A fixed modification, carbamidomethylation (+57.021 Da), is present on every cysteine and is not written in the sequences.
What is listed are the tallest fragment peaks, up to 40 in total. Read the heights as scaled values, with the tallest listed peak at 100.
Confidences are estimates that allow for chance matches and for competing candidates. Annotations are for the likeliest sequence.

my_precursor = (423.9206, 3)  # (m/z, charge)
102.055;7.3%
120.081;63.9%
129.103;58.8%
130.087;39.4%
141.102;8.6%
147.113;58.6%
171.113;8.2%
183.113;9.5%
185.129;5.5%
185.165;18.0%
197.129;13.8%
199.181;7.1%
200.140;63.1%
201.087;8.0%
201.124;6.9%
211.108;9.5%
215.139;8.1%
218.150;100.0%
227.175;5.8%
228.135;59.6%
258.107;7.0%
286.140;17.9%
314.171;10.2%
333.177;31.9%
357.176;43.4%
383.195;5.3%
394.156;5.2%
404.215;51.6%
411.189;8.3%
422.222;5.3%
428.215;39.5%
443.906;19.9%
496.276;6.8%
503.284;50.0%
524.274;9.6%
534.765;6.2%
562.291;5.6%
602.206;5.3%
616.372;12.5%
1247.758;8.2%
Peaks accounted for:
ion	m/z
y(1)	147.113
y(2)	218.150
y(3)	333.177
y(4)	404.215
y(5)	503.284
y(6)	616.372
b(2)	228.135
b(3)	357.176
b(4)	428.215
y(1)-H2O	129.103
y(1)-NH3	130.087
y(2)-NH3	201.124
b(2)-NH3	211.108
b(4)-NH3	411.189
b(5)-NH3	524.274
a(2)	200.140
int. VA	171.113
int. AL	185.129
int. LL-CO	199.181
int. EA	201.087
int. LL	227.175
int. ADA	258.107
int. VAD	286.140
int. LEA	314.171
imm(E)	102.055
Likeliest peptide: NLEALLLVADAK
ID confidence: 0.99
Close rivals: none in contention
Formula: C57H100N14O18
Calculated mass: 1268.7340 Da
Matched intensity: 79%
Bonds covered: 9 of 11

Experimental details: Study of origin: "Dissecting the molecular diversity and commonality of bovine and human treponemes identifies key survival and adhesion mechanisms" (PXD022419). The sample: material: cell pellet. Protease for the digest: trypsin. Recorded on Q Exactive.